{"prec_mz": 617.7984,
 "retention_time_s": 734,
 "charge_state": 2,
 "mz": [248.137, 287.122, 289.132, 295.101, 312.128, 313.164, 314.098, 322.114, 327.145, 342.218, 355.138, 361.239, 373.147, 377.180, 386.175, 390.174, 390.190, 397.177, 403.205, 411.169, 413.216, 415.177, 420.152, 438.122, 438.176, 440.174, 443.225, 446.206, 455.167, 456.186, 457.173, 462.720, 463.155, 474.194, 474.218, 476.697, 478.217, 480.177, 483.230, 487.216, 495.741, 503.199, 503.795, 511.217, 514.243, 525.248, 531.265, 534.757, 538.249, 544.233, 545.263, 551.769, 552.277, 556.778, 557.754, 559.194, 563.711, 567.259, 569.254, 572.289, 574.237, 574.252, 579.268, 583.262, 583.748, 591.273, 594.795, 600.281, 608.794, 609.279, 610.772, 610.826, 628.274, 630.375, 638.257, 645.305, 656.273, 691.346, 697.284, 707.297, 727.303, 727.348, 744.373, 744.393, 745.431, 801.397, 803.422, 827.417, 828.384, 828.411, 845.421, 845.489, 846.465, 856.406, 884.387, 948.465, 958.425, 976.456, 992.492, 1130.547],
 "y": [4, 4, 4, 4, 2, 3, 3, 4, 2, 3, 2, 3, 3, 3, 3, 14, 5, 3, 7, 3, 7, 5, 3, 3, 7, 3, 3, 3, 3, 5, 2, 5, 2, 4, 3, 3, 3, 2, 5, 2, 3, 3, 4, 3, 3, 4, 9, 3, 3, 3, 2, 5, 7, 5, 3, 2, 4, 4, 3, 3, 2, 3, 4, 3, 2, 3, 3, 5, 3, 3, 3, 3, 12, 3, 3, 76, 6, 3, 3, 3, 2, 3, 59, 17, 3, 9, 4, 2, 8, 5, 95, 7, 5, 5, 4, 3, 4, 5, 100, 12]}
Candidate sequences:
#1 NQFTVNQNNR	99%
Chemical formula: C50H79N19O18
Monoisotopic mass: 1233.5850 Da
Error: -2.3 ppm
Explained intensity: 58%
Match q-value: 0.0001
Observed mass: 1233.582 Da
Marked peaks: 373.15 b3-NH3+, 377.18 internal-QFT, 386.18 y3-NH3+, 390.17 b3+, 403.21 y3+, 443.23 internal-TVNQ, 474.19 b4-NH3+, 514.24 y4-NH3+, 531.27 y4+, 551.77 y9-H2O++, 572.29 b5-H2O+, 608.79 precursor-H2O++, 609.28 precursor-NH3++, 628.27 y5-NH3+, 645.31 y5+, 727.35 y6-NH3+, 744.37 y6+, 827.42 y7-H2O+, 828.38 y7-NH3+, 845.42 y7+, 992.49 y8+

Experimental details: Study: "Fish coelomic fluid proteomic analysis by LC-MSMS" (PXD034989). Proteins were subjected to digestion with trypsin. These spectra were measured on timsTOF Pro.